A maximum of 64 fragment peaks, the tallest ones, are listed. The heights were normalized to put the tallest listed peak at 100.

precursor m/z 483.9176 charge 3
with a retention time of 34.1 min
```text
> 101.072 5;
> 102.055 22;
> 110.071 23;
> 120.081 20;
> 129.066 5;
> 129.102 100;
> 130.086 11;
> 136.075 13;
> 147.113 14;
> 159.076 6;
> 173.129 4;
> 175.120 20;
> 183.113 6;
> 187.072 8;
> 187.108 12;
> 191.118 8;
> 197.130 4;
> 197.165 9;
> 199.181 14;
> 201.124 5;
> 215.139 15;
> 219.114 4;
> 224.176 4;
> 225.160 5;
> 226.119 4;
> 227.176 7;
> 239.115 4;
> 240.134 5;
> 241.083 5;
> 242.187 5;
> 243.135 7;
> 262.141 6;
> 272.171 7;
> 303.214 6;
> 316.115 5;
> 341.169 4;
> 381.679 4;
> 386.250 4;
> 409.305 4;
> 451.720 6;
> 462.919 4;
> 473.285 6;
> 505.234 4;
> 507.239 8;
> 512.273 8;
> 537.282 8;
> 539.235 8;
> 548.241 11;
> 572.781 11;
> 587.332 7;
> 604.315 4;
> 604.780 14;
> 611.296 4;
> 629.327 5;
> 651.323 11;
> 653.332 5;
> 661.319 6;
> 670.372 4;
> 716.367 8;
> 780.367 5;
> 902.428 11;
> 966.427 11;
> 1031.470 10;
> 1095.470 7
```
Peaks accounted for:
175.120  y1
303.214  y2
537.282  y4
651.323  y5
780.367  y6
966.427  y8
1095.470  y9
548.241  y9 2+
604.780  y10 2+
661.319  y11 2+
242.187  b2
670.372  b6
386.250  y3-CH4SO
473.285  y4-CH4SO
716.367  y6-CH4SO
381.679  y6-H2O 2+
902.428  y8-CH4SO
1031.470  y9-CH4SO
539.235  y9-H2O 2+
572.781  y10-CH4SO 2+
629.327  y11-CH4SO 2+
224.176  b2-H2O
225.160  b2-NH3
316.115  internal EGE
102.055  imm E
Candidates:
* KLLEGEENSM(ox)KR | 0.99
Molecular formula: C59H104N18O22S; Calculated monoisotopic mass: 1448.7293 Da; Share of listed intensity explained: 35%; Cleavages seen: 9 of 11; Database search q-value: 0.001; Source protein: Uncharacterized protein (DPMN_148574, A0A9D4FC52); Position in protein: 143-154; Observed mass: 1448.731 Da

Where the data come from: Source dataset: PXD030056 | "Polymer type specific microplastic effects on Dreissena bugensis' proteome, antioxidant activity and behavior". Sample species: Dreissena rostriformis bugensis. Recorded for this sample: material: digestive gland. Enzyme: trypsin. Mass spectrometer: Q Exactive HF-X.